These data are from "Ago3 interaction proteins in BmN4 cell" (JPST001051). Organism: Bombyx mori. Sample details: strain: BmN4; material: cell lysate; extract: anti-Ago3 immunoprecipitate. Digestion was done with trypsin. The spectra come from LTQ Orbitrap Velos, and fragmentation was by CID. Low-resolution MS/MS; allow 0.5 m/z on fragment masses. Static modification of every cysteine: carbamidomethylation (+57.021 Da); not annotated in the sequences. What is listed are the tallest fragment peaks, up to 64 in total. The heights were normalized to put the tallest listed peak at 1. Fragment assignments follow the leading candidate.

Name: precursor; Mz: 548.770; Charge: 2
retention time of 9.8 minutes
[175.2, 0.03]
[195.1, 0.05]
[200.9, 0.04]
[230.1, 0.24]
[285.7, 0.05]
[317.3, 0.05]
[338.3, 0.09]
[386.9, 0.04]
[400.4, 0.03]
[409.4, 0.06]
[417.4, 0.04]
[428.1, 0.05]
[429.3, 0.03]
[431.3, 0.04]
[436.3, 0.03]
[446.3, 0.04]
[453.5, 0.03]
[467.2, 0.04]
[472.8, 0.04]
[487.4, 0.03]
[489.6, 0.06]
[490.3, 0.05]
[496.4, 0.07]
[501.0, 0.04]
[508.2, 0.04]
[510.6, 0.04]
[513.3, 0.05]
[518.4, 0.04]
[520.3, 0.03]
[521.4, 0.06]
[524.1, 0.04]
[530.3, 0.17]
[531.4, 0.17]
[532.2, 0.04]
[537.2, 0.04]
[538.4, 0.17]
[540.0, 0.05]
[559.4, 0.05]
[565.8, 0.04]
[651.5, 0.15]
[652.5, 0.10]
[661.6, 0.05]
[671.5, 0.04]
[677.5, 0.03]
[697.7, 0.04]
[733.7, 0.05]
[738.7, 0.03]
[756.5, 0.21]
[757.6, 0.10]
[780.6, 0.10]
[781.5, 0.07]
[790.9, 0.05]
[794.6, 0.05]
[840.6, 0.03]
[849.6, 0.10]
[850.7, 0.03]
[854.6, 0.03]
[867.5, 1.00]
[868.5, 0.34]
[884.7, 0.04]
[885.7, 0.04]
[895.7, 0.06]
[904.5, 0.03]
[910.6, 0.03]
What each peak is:
175.2  y1
230.1  b2
317.3  b3
338.3  y2
409.4  y3
446.3  b4
538.4  y4
559.4  b5
651.5  y5
780.6  y6
849.6  y7-H2O
850.7  y7-H2O M+1
867.5  y7
868.5  y7 M+1
904.5  b8-H2O
Sequence: TQSEIEAYR
Reliability: 99%
Chemical formula: C46H73N13O18
Bond coverage: 7 of 8
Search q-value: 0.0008
Residues the ladder does not order: T1-Q2